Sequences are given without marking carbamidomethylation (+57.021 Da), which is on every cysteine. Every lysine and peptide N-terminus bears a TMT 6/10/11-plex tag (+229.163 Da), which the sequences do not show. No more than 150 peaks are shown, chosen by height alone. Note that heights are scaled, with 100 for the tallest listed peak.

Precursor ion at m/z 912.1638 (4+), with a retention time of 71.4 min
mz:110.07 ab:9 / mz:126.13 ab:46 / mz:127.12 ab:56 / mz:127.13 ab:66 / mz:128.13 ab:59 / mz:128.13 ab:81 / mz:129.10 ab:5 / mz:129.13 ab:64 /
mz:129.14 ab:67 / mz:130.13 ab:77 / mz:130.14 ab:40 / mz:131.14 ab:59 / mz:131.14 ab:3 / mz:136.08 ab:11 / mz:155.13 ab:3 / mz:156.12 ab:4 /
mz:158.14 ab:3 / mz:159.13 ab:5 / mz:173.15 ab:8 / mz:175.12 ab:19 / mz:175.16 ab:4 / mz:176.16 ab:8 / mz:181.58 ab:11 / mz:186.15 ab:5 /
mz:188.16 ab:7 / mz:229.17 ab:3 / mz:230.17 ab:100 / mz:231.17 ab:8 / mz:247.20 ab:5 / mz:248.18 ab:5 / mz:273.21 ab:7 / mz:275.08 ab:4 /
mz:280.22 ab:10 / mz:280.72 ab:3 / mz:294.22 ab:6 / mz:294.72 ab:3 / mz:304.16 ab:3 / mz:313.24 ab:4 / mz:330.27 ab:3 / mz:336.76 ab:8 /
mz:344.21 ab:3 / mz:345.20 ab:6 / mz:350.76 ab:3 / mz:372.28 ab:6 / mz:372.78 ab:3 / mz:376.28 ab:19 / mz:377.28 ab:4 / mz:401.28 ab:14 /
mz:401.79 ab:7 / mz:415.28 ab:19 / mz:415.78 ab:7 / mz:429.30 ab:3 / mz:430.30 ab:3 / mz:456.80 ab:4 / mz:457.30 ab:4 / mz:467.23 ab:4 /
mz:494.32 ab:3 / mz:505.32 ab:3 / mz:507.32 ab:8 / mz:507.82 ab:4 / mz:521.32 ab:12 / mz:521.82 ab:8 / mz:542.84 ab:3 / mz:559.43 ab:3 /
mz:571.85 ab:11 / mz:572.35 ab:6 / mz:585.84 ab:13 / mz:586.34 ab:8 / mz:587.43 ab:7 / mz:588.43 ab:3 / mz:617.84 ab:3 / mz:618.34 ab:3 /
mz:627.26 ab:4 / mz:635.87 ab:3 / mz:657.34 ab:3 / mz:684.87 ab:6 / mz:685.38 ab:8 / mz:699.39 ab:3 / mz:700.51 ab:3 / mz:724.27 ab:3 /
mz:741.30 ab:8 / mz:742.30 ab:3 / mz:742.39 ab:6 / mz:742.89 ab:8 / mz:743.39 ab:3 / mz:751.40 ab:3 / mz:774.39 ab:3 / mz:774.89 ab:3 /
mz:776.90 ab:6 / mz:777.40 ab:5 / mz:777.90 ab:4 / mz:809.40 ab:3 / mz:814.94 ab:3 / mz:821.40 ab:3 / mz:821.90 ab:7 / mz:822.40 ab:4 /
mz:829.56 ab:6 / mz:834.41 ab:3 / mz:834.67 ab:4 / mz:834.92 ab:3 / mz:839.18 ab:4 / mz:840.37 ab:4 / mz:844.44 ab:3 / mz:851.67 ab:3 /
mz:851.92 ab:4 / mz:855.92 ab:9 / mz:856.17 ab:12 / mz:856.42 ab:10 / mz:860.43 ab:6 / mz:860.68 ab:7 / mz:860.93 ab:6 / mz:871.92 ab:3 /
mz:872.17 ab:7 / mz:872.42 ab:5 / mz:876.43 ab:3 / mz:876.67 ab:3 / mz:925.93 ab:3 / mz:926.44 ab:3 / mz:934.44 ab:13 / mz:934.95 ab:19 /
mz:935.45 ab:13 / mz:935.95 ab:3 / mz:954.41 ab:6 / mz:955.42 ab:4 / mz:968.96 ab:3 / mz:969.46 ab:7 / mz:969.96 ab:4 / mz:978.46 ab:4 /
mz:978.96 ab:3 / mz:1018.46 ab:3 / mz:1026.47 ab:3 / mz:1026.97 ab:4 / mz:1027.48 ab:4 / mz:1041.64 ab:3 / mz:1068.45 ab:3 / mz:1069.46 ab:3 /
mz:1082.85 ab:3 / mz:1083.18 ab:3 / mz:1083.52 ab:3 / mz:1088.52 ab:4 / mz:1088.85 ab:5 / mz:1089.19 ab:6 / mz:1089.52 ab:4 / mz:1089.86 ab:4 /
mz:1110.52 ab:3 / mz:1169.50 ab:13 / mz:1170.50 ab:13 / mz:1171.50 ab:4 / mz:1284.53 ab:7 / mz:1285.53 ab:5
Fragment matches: 126.13: reporter ion, 127.12: reporter ion, 127.13: reporter ion, 128.13: reporter ion, 128.13: reporter ion, 129.13: reporter ion, 129.14: reporter ion, 130.13: reporter ion, 130.14: reporter ion, 131.14: reporter ion, 131.14: reporter ion, 136.08: imm(Y), 175.12: y1, 230.17: cleaved tag, 231.17: cleaved tag iso1, 294.22: b1(2+), 294.72: b1(2+) iso1, 304.16: y2, 350.76: b2(2+), 415.28: b3(2+), 415.78: b3(2+) iso1, 467.23: y3, 559.43: a1, 587.43: b1, 588.43: b1 iso1, 617.84: b6(2+), 618.34: b6(2+) iso1, 627.26: y4, 699.39: internal-PEKD, 700.51: b2, 724.27: y5-NH3, 741.30: y5, 742.30: y5 iso1, 821.40: y11(2+), 829.56: b3, 840.37: y6, 925.93: y13-NH3(2+), 926.44: y13-NH3(2+) iso1, 934.44: y13(2+), 934.95: y13(2+) iso1, 935.45: y13(2+) iso2, 935.95: y13(2+) iso3, 954.41: y7, 955.42: y7 iso1, 968.96: y14-H3PO4(2+), 969.46: y14-H3PO4(2+) iso1, 969.96: y14-H3PO4(2+) iso2, 1026.47: y15-H3PO4(2+), 1026.97: y15-H3PO4(2+) iso1, 1027.48: y15-H3PO4(2+) iso2, 1041.64: b5-CH4SO, 1068.45: y8, 1069.46: y8 iso1, 1169.50: y9, 1170.50: y9 iso1, 1171.50: y9 iso2, 1284.53: y10, 1285.53: y10 iso1
Ranking:
* KLEM(+15.99)EEM(+15.99)DDS(+79.97)PEKDTNNVNCYER (high)
PTMs: oxidation on M4, oxidation on M7 and phosphorylation on S10 | Theoretical neutral mass: 3644.6290 Da | Mass error: -0.8 ppm | Matched intensity: 67% | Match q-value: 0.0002 | Protein's organism: Plasmodium falciparum | Residues the ladder does not order: M4-E6, M7-S10, P11-E12

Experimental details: Species: Plasmodium falciparum 3D7. Experimental condition: strain: 3D7 DiCre PP7-HA:loxP; material: schizonts (saponin-lysed parasite pellet); medium: RPMI 1640 with Albumax II in human erythrocytes; extract: SMOAC phosphopeptide enrichment, basic reversed-phase fractionation; tmt channels: vehicle (DMSO) vs rapamycin-induced PP7 disruption, 5 each; fraction: fraction 4. The digest was prepared with trypsin. The instrument was Orbitrap Eclipse, and the fragmentation method was HCD.